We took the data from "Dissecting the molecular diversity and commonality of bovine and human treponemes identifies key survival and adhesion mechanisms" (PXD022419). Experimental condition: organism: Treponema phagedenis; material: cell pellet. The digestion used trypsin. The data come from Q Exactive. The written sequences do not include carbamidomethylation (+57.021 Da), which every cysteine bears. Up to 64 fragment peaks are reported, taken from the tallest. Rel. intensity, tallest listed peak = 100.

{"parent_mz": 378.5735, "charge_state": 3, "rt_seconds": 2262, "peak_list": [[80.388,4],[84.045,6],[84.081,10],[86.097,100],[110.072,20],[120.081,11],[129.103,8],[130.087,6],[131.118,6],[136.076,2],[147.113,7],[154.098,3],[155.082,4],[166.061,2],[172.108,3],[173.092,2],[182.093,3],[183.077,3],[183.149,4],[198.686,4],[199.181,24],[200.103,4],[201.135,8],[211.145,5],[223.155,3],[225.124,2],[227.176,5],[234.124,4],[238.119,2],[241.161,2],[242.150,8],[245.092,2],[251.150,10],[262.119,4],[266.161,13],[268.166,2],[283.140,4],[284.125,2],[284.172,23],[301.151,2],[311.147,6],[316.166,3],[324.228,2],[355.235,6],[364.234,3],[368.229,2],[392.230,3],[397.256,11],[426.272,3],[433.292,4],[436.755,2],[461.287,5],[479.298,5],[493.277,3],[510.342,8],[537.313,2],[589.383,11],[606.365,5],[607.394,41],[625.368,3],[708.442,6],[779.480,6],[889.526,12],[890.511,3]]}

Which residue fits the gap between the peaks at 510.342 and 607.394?
The difference is 97.052, which corresponds to proline (P), residue mass 97.053.

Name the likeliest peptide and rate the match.
#1 LLQATPLLHK, probability 99%

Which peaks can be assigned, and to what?
84.05 imm Q-NH3
84.08 imm K-NH3
86.10 imm L/I
110.07 imm H
129.10 y1-H2O
130.09 y1-NH3
147.11 y1
155.08 AT-H2O internal
172.11 QA-CO internal
173.09 AT internal
183.15 PL-CO internal
199.18 a2
200.10 QA internal
211.15 PL internal
223.16 LH-CO internal
227.18 b2
242.15 LQ internal
251.15 LH internal
266.16 y2-H2O
283.14 QAT-H2O internal
284.17 y2
301.15 QAT internal
324.23 PLL internal
355.24 b3
364.23 LLH internal
397.26 y3
426.27 b4
461.29 PLLH internal
510.34 y4
606.37 b6-H2O
607.39 y5
708.44 y6
779.48 y7
889.53 y8-H2O
890.51 y8-NH3